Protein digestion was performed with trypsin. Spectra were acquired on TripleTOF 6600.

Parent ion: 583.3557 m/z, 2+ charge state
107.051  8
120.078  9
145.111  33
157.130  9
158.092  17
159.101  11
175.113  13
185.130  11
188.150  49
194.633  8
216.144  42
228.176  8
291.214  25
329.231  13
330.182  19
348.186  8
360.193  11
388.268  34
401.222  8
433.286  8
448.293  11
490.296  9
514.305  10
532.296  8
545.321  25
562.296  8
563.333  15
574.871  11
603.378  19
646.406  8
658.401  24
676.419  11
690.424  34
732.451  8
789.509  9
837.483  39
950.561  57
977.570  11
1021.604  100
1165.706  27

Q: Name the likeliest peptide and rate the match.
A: (+144.10)-ALFSLITTR, confident, 99%

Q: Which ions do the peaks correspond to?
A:
* 120.078 = immonium F
* 145.111 = whole tag
* 158.092 = y1-NH3
* 175.113 = y1
* 188.150 = a1
* 216.144 = b1
* 329.231 = b2
* 330.182 = int LFS-H2O
* 348.186 = int LFS
* 360.193 = y3-NH3
* 448.293 = a3
* 490.296 = y4
* 545.321 = b4-H2O
* 563.333 = b4
* 603.378 = y5
* 658.401 = b5-H2O
* 676.419 = b5
* 690.424 = y6
* 789.509 = b6
* 837.483 = y7
* 950.561 = y8
* 1165.706 = precursor